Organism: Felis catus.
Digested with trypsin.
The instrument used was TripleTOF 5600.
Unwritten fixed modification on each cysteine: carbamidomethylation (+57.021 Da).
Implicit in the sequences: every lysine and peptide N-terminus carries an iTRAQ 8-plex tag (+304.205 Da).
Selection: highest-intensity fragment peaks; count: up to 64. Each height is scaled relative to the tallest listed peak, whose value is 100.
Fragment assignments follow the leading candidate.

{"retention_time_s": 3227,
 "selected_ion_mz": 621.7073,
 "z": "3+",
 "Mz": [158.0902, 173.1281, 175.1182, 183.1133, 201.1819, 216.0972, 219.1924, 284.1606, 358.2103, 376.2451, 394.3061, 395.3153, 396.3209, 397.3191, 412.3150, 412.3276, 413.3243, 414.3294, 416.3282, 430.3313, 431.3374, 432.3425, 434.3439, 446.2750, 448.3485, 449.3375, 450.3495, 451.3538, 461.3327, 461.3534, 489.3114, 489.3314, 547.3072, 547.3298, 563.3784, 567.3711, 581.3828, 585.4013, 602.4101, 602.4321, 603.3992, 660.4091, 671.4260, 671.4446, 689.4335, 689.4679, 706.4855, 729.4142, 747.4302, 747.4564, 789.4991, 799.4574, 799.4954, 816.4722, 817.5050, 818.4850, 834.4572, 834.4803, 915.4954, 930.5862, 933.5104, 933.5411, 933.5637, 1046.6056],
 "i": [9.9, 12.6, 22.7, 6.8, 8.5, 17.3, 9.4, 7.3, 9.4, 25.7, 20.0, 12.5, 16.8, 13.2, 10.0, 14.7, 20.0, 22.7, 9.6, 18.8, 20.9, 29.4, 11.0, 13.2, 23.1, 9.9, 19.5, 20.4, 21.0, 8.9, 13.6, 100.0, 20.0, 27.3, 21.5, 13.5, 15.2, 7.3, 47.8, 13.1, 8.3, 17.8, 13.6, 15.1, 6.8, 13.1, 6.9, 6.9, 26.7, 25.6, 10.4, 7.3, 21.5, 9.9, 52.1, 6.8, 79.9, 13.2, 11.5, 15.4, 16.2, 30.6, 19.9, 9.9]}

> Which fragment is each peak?
933.5411 y5+ | 1046.6056 y6+ | 376.2451 b1+ | 489.3314 b2+ | 602.4101 b3+ | 817.5050 b5+ | 930.5862 b6+ | 799.4954 b5-H2O+ | 461.3327 a2+

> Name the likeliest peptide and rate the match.
ALLQSLYATFK (almost certain, 98%)

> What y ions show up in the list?
y5 and y6.

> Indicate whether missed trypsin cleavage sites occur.
Missed sites: 0.

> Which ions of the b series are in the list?
b1, b2, b3, b5 and b6.